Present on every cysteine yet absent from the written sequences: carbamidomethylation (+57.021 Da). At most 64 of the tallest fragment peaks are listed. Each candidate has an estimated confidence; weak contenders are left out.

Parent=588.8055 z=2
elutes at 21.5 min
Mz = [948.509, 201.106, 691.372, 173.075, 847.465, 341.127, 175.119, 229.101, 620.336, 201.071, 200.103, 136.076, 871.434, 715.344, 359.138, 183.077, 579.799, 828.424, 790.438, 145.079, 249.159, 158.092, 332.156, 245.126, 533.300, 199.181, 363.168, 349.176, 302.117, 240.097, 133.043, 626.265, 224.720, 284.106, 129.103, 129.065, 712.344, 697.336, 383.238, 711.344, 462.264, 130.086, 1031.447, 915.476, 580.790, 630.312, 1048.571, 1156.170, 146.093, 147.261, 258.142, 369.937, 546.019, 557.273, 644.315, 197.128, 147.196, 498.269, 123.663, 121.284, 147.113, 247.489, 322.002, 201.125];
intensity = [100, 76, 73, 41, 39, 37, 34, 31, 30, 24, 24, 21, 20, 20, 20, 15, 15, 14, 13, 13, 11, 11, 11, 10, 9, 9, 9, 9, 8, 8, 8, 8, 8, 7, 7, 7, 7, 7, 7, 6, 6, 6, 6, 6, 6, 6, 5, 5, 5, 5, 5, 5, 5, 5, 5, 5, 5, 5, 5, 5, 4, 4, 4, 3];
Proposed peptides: unassigned
Precursor neutral mass: 1175.596 Da

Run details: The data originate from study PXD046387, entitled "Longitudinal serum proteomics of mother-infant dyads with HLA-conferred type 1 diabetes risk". The material is from Homo sapiens. Conditions of this sample: material: cord blood serum; clinical group: HLA-conferred type 1 diabetes risk; time: birth. Enzyme: trypsin. Fragmentation was carried out by HCD, with Q Exactive HF as the instrument.